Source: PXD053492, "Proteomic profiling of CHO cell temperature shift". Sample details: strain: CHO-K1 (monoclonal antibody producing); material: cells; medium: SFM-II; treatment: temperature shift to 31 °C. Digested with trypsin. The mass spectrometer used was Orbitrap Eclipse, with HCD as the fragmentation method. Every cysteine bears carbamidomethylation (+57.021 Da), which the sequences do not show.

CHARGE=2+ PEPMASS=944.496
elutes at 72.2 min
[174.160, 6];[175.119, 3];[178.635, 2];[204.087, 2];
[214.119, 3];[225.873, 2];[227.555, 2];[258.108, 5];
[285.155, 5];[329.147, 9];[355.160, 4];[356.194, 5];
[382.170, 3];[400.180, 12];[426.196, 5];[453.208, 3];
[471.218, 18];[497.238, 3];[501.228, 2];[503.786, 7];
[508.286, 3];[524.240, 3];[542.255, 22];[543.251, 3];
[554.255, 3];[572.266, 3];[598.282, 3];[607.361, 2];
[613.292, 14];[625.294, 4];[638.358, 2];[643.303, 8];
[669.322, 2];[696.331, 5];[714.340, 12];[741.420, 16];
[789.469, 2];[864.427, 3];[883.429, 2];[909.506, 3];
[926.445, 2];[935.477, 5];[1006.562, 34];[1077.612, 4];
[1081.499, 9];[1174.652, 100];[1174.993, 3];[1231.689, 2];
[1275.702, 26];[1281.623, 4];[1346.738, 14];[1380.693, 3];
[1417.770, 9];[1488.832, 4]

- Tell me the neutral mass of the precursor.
  From (m/z − 1.00728) × 2 we get 1886.977 Da.

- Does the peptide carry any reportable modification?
  No, there is none to report.

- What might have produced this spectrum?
  DAAAAAAATPAPPAPPVSSVR
How sure: 0.99

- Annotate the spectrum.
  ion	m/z
y(1) +R	175.119
y(7)	741.420
y(9) +PA	909.506
y(10) +P	1006.562
y(10)^2	503.786
y(11) +A	1077.612
y(12) +P	1174.652
y(13) +T	1275.702
y(13)^2	638.358
y(14) +A	1346.738
y(15) +A	1417.770
b(3) +DAA	258.108
b(4) +A	329.147
b(5) +A	400.180
b(6) +A	471.218
b(7) +A	542.255
b(8) +A	613.292
b(9) +T	714.340
b(5)-H2O	382.170
b(6)-H2O	453.208
b(7)-H2O	524.240
b(9)-H2O	696.331
b(11)-H2O	864.427
internal AAA	214.119
internal AAAA	285.155

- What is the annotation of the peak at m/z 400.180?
  That's b(5) at m/z 400.180, in other words the first 5 residues (DAAAA), charge 1+.

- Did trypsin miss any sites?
  None present.